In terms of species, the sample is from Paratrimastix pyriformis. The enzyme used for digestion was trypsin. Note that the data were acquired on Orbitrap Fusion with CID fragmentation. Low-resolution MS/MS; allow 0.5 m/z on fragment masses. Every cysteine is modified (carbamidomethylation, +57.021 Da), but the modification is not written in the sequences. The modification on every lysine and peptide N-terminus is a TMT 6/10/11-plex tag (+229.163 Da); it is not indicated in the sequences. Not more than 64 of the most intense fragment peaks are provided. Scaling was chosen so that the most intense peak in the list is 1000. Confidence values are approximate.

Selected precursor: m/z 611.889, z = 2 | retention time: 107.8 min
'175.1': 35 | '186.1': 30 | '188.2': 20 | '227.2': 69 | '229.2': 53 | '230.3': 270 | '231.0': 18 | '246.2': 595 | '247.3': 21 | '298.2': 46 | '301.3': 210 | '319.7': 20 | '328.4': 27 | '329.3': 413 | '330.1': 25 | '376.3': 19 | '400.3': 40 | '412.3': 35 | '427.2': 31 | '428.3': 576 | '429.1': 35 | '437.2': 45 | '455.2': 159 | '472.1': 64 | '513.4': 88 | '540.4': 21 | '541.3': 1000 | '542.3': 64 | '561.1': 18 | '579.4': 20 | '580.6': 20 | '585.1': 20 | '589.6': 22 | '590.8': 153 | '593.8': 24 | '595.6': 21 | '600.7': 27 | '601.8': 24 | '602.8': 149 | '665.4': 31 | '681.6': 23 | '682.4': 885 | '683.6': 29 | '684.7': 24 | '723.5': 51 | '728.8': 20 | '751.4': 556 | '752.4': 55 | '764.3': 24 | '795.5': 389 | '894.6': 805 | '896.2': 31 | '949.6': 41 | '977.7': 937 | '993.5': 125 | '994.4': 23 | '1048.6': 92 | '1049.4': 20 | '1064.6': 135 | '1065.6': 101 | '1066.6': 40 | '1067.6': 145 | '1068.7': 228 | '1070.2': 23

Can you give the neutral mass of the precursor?
1221.763 Da. Working: subtract the proton mass 1.00728 from the m/z, then multiply by 2.

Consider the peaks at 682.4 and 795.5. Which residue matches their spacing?
Difference 113.1, in line with leucine or isoleucine (L/I) (residue mass 113.1).

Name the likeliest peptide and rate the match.
VVIPLPEAR
How sure: very high

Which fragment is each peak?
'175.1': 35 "y1" | '186.1': 30 "?" | '188.2': 20 "?" | '227.2': 69 "?" | '229.2': 53 "y2-NH3" | '230.3': 270 "?" | '231.0': 18 "?" | '246.2': 595 "y2" | '247.3': 21 "?" | '298.2': 46 "?" | '301.3': 210 "a1" | '319.7': 20 "?" | '328.4': 27 "?" | '329.3': 413 "b1" | '330.1': 25 "?" | '376.3': 19 "?" | '400.3': 40 "a2" | '412.3': 35 "?" | '427.2': 31 "?" | '428.3': 576 "b2" | '429.1': 35 "b2 isotope" | '437.2': 45 "?" | '455.2': 159 "y4-NH3" | '472.1': 64 "y4" | '513.4': 88 "a3" | '540.4': 21 "?" | '541.3': 1000 "b3" | '542.3': 64 "b3 isotope" | '561.1': 18 "?" | '579.4': 20 "?" | '580.6': 20 "?" | '585.1': 20 "?" | '589.6': 22 "?" | '590.8': 153 "?" | '593.8': 24 "?" | '595.6': 21 "?" | '600.7': 27 "?" | '601.8': 24 "?" | '602.8': 149 "precursor-H2O 2+" | '665.4': 31 "y6-NH3" | '681.6': 23 "?" | '682.4': 885 "y6" | '683.6': 29 "?" | '684.7': 24 "?" | '723.5': 51 "?" | '728.8': 20 "?" | '751.4': 556 "b5" | '752.4': 55 "b5 isotope" | '764.3': 24 "?" | '795.5': 389 "y7" | '894.6': 805 "y8" | '896.2': 31 "?" | '949.6': 41 "a7" | '977.7': 937 "b7" | '993.5': 125 "?" | '994.4': 23 "?" | '1048.6': 92 "b8" | '1049.4': 20 "?" | '1064.6': 135 "?" | '1065.6': 101 "?" | '1066.6': 40 "?" | '1067.6': 145 "?" | '1068.7': 228 "?" | '1070.2': 23 "?"

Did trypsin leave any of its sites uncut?
Missed sites: 0.

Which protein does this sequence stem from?
Hyaluronan/mRNA-binding protein domain-containing protein (PAPYR_10430, A0ABQ8U5Z8), residues 154 to 162.

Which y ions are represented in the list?
y1, y2, y4, y6, y7 and y8.